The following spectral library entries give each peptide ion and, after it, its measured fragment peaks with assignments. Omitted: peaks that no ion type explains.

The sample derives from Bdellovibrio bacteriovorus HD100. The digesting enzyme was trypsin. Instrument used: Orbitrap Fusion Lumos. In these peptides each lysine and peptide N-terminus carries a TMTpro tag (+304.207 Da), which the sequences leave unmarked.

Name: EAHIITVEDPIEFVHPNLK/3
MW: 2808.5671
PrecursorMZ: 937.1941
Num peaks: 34
110.071 11 imm H
305.214 5 cleaved tag
321.680 11 b3++
340.186 9 PIE internal
378.221 10 b4++
388.253 6 y4++
434.256 15 b1
434.764 8 b5++
451.319 20 y1
456.781 10 y5++
476.280 9 b6-H2O++
485.288 14 b6++
505.291 10 b2
534.821 6 b7++
564.404 8 y2
586.322 6 PIEFV internal
599.340 6 b8++
614.360 8 a3
642.352 26 b3
656.855 29 b9++
657.357 30 b9++ isotope
678.445 13 y3
705.381 15 b10++
749.440 20 y10++
755.438 24 b4
775.497 100 y4
826.447 19 b12++
826.949 25 b12++ isotope
868.516 21 b5
899.977 7 b13++
912.559 15 y5
1197.684 8 b8
1312.706 25 b9
1497.879 10 y10
Certainty: 99%

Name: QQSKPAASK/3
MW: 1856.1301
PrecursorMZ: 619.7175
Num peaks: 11
305.215 21 cleaved tag
433.272 32 b1
451.320 48 y1
538.354 17 y2
540.837 46 b4++
561.330 13 b2
648.362 22 b3
648.907 21 y7++
660.399 20 b7++
777.478 100 y5
1080.652 12 b4
Certainty: 99%

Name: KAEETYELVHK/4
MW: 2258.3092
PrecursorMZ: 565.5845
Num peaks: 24
110.071 20 imm H
237.135 1 VH internal
293.113 2 YE internal
294.693 53 y2++
305.214 10 cleaved tag
344.227 7 y3++
369.261 4 b1++
394.161 1 ETY internal
400.769 2 y4++
404.781 4 b2++
451.320 61 y1
469.301 11 b3++
533.822 22 b4++
575.340 11 b5-H2O++
584.346 40 b5++
588.378 65 y2
656.873 4 b6-H2O++
665.878 34 b6++
687.446 14 y3
730.399 100 b7++
786.940 31 b8++
800.530 4 y4
836.474 4 b9++
836.978 6 b9++ isotope
Certainty: 99%

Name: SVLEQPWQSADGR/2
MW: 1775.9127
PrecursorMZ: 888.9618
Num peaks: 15
232.140 92 y2
305.213 35 cleaved tag
392.244 25 b1
491.313 50 b2
505.233 28 y5
604.394 57 b3
733.442 86 b4
861.498 100 b5
879.966 60 precursor-H2O++
916.423 57 y8
1044.483 58 y9
1173.517 25 y10
1286.616 38 y11
1385.673 23 y12
1527.768 23 b11-H2O
Certainty: 99%

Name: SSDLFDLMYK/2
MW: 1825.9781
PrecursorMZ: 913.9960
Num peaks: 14
305.215 20 cleaved tag
392.243 19 b1
451.318 52 y1
594.301 60 b3
614.381 59 y2
707.391 19 b4
745.425 38 y3
858.501 54 y4
969.481 100 b6
973.532 24 y5
1082.563 54 b7
1213.605 32 b8
1233.689 22 y7
1376.667 23 b9
Certainty: 99%

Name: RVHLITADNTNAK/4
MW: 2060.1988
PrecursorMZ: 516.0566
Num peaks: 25
216.098 3 NT internal
261.683 2 y2++
288.119 2 TAD internal
305.214 16 cleaved tag
340.712 5 b3-NH3++
349.224 13 b3++
397.254 6 b4-NH3++
404.246 5 b8+++
405.766 30 b4++
451.319 76 y1
462.309 35 b5++
503.828 18 b6-H2O++
512.832 34 b6++
522.356 45 y2
548.351 28 b7++
605.864 100 b8++
619.372 26 y3-NH3
636.400 19 y3
662.885 51 b9++
704.405 16 b10-H2O++
713.412 4 b10++
720.425 4 y4-NH3
761.922 4 b11-NH3++
810.529 2 b4
923.611 2 b5
Certainty: 99%